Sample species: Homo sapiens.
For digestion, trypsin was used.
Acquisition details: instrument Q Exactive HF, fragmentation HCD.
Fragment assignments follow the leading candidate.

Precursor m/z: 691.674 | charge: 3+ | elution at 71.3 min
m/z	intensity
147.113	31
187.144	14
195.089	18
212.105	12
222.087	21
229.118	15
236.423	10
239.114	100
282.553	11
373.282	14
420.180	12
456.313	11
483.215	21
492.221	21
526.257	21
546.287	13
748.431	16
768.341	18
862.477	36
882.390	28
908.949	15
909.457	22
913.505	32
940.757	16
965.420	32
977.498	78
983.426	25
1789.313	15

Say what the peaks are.
y1 147.113
y3(2+) 187.144
int. PN 212.105
int. LD 229.118
b2 239.114
y3 373.282
b9-H2O(2+) 483.215
b9(2+) 492.221
y6 748.431
b7 768.341
y7 862.477
b8 882.390
y16-H2O(2+) 908.949
y16-H2O(2+) iso1 909.457
y8-CH4SO 913.505
b9-H2O 965.420
y8 977.498
b9 983.426

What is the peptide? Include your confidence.
THPNFNGNTLDNDIM(+15.99)LIK
How sure: confident
Lower-ranked matches: none

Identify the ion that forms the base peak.
m/z 239.114, ion b2, the first 2 residues (TH), charge 1+.

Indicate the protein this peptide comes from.
Trypsin (P00761, Sus scrofa), residues 80 to 97.